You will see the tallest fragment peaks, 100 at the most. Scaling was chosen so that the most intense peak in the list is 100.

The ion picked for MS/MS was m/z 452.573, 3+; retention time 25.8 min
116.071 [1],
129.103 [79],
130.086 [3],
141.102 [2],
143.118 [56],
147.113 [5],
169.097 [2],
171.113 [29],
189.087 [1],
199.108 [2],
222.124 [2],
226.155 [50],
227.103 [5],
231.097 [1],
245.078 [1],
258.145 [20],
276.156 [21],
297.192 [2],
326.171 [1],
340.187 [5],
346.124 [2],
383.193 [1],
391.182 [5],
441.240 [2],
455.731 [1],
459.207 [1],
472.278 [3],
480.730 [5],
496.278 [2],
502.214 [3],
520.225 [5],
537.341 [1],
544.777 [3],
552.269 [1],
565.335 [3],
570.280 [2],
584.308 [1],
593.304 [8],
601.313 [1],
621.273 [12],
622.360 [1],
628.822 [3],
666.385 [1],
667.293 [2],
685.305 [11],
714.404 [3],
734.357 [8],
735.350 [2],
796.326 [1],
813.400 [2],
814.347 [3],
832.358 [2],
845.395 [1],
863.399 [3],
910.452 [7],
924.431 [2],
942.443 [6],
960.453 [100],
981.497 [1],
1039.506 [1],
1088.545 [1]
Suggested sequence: VAPKPELTEDQ[Deamidated]K, secure
Monoisotopic mass: 1354.6980 Da; Protein: Centrin-1 (CETN1, Q12798); Position in protein: 19-30; Taxon: Homo sapiens; Neutral mass: 1354.697 Da; Residues the ladder does not order: none
Fragment assignments: y(1) (147.11), y(2) (276.16), y(3) (391.18), y(4) (520.23), y(5) (621.27), y(6) (734.36), y(7) (863.40), y(8) (960.45), y(8)^2+ (480.73), y(9) (1088.55), y(9)^2+ (544.78), y(10)^2+ (593.30), y(11)^2+ (628.82), b(2) (171.11), b(6) (622.36), y(1)-H2O (129.10), y(1)-NH3 (130.09), y(2)-H2O (258.15), y(4)-H2O (502.21), y(7)-H2O (845.40), y(8)-H2O (942.44), a(2) (143.12), AP-CO internal (141.10), AP internal (169.10), PE-CO internal (199.11), PK internal (226.16), PE internal (227.10), TE internal (231.10), ED internal (245.08), APK internal (297.19), PEL internal (340.19), TED internal (346.12), LTED internal (459.21), PKPEL internal (565.34), PELTE internal (570.28), PKPELT internal (666.39), PELTED internal (685.31)

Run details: Sampled organism(s): Homo sapiens. Enzyme: trypsin. Fragmentation mode: HCD.